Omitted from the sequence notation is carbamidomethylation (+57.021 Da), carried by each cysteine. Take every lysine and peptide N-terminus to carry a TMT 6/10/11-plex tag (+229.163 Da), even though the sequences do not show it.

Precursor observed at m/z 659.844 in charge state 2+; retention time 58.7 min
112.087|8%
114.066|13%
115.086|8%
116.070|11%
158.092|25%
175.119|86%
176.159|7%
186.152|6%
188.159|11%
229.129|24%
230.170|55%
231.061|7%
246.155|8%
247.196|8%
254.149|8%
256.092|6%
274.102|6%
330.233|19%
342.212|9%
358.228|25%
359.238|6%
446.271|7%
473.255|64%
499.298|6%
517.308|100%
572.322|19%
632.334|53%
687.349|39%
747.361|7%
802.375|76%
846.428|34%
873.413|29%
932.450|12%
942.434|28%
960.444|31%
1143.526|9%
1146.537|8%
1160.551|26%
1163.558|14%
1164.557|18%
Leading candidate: QDVDN[Deamidated]ASLAR, 99%
Modifications: deamidation on N5; Formula: C51[13C]4H92N15[15N]O21; Matched intensity: 84%; Organism: Homo sapiens; Measured neutral mass: 1317.673 Da; Order not fixed by the main ion series: none
Fragment ions:
112.087 → imm(R-NH3)
158.092 → y1-NH3
175.119 → y1
229.129 → y2-NH3
230.170 → tag ion
231.061 → int(DN[Deamidated])
246.155 → y2
256.092 → int(N[Deamidated]AS-H2O)
274.102 → int(N[Deamidated]AS)
330.233 → a1
342.212 → y3-NH3
358.228 → b1
359.238 → y3
446.271 → y4
473.255 → b2
499.298 → y5-H2O
517.308 → y5
572.322 → b3
632.334 → y6
687.349 → b4
747.361 → y7
802.375 → b5
846.428 → y8
873.413 → b6
932.450 → a7
942.434 → b7-H2O
960.444 → b7

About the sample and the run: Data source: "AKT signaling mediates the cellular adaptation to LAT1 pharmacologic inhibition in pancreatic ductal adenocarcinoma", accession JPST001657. The sample was obtained from Homo sapiens. The sample: strain: MIA PaCa-2; material: cells. Cleaved with trypsin. Note that the instrument was Q Exactive.